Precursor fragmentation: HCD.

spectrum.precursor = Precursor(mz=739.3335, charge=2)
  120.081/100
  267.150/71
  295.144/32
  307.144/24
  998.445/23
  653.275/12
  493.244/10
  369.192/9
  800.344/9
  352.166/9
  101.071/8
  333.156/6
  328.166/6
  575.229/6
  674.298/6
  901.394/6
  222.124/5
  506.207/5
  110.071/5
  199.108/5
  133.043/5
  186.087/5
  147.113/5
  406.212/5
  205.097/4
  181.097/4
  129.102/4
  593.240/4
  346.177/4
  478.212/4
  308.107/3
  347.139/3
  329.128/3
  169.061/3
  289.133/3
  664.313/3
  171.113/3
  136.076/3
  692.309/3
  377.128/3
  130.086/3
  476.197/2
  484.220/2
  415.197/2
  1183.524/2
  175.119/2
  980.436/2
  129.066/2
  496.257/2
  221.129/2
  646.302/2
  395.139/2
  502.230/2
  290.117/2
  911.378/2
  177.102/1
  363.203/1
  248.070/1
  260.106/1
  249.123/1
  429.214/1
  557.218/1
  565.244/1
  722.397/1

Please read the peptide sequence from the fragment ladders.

The precursor at m/z 739.3335, charge 2+, has a neutral mass of 1476.652 Da.

y series, C-terminal end first, starting from the mass of water plus a proton (19.018):
y1 147.113: +128.095 = K
y2 307.144: +160.031 = C(+57.02)
y3 406.212: +99.068 = V
y4 493.244: +87.032 = S
y5 653.275: +160.031 = C(+57.02)
y6 800.344: +147.069 = F
y7 901.394: +101.050 = T
y8 998.445: +97.051 = P
y10 1183.524: +185.079 = possibly A + N, or G + Q (order not shown)
Mass difference, last y ion to MH+: 294.14 = possibly F + F

b series, N-terminal residue first, counted from a proton (1.007):
b2 295.144: +294.137 = possibly F + F
b3 352.166: +57.022 = G

Joining the ladders at b 352.166 and y 998.445: 128.06 = Q

Putting the steps together: [294.137 Da]GQPTFC[Carbamidomethyl]SVC[Carbamidomethyl]K. This is not a full sequence.

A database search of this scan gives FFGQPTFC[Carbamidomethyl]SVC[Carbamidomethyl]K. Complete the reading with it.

FF accounts for the 294.137 gap (calc. 294.137).
Peptide mass: 1476.653 Da (calculated).

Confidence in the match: secure, 99%
Ion assignments:
immonium Q: 101.071
immonium F: 120.081
y1-18: 129.102
y1-17: 130.086
immonium C(cam): 133.043
y1: 147.113
int. PT-28: 171.113
int. FG-28: 177.102
int. PT-18: 181.097
int. GQ: 186.087
int. PT: 199.108
int. FG: 205.097
int. TF-28: 221.129
int. C[Carbamidomethyl]S: 248.070
int. TF: 249.123
int. VC[Carbamidomethyl]: 260.106
a2: 267.150
y2-18: 289.133
y2-17: 290.117
b2: 295.144
y2: 307.144
int. FC[Carbamidomethyl]: 308.107
int. PTF-18: 328.166
int. C[Carbamidomethyl]SV-18: 329.128
int. FGQ: 333.156
int. PTF: 346.177
int. C[Carbamidomethyl]SV: 347.139
b3: 352.166
int. FC[Carbamidomethyl]S-18: 377.128
int. FC[Carbamidomethyl]S: 395.139
y3: 406.212
y4: 493.244
int. PTFC[Carbamidomethyl]: 506.207
int. PTFC[Carbamidomethyl]S: 593.240
y5: 653.275
int. PTFC[Carbamidomethyl]SV: 692.309
y6: 800.344
y7: 901.394
y8-18: 980.436
y8: 998.445
y10: 1183.524